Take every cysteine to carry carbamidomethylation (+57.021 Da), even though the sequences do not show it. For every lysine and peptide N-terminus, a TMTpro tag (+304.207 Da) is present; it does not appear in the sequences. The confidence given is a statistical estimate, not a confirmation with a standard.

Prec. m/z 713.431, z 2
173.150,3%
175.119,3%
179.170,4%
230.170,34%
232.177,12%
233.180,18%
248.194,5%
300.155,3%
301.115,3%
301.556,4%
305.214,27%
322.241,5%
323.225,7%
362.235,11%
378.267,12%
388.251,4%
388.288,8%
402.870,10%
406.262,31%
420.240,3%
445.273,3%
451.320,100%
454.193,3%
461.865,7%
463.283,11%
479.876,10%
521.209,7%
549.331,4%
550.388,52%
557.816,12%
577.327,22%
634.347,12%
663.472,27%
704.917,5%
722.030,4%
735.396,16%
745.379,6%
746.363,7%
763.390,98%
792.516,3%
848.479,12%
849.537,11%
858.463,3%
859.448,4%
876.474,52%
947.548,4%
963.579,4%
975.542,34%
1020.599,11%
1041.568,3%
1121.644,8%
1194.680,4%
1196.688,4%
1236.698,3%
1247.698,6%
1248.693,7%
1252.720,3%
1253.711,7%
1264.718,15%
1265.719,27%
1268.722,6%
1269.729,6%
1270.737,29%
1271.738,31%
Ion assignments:
- y1, 451.320
- y2, 550.388
- y3, 663.472
- y4, 792.516
- y5, 849.537
- y6, 963.579
- y7, 1020.599
- b1, 406.262
- b2, 463.283
- b3, 577.327
- b4, 634.347
- b5, 763.390
- b6, 876.474
- b7, 975.542
- y4-NH3++, 388.251
- b2-H2O, 445.273
- b5-H2O, 745.379
- b5-NH3, 746.363
- b6-H2O, 858.463
- b6-NH3, 859.448
- a1, 378.267
- a3, 549.331
- a5, 735.396
- a6, 848.479
- a7, 947.548
- parent-NH3++, 704.917
- GEI internal, 300.155
- NGE internal, 301.115
- tag ion, 305.214
Assignment: TGNGEIVK, confident
Elemental formula: C50[13C]14H110N12[15N]4O19 | Theoretical neutral mass: 1424.8484 Da | Species: Rattus norvegicus | Measured neutral mass: 1424.847 Da | Order not fixed by the main ion series: none

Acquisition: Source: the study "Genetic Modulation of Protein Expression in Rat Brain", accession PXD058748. The sample was taken from Rattus norvegicus. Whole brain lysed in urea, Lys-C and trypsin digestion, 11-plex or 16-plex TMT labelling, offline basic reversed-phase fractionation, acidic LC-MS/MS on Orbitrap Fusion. Peptides were generated by digestion with trypsin. Setup: Orbitrap Fusion, HCD.